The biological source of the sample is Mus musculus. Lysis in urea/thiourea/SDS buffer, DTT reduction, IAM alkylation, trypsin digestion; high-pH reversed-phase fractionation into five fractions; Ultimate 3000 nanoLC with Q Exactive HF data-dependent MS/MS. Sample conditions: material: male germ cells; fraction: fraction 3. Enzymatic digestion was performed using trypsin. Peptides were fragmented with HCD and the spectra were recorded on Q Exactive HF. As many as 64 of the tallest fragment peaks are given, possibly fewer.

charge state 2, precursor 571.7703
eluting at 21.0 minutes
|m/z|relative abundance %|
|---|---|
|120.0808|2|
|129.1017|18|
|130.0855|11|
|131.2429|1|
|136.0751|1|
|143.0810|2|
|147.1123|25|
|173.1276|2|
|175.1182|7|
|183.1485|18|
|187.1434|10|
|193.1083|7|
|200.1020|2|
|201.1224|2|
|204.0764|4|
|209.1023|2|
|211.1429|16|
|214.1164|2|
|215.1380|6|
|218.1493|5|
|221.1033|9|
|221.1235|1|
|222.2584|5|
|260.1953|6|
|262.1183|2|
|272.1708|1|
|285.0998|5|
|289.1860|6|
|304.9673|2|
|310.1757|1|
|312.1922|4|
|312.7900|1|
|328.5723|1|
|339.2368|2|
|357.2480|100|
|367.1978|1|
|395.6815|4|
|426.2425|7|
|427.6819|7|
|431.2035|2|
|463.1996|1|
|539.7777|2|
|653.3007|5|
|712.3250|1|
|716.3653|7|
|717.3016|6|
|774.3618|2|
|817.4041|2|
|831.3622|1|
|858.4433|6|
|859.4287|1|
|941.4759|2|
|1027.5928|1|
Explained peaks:
  120.0808 immonium F
  129.1017 y1-H2O
  130.0855 y1-NH3
  147.1123 y1
  201.1224 y2-NH3
  218.1493 y2
  221.1033 b2-CH4SO
  285.0998 b2
  289.1860 y3
  426.2425 y4
  427.6819 b7++
  463.1996 b8++
  653.3007 b6-CH4SO
  717.3016 b6
  858.4433 y8
  941.4759 y9-CH4SO
Peptide candidates:
- HM[Oxidation]GLFDHAAK: 99%
Modifications: oxidation on M2 | Elemental formula: C50H75N15O14S | Precursor error: -6.8 ppm | Intensity explained: 33% | Bond coverage: 5 of 9 | Observed mass: 1141.526 Da | Residues whose order the peaks leave open: H1-M2, G3-D6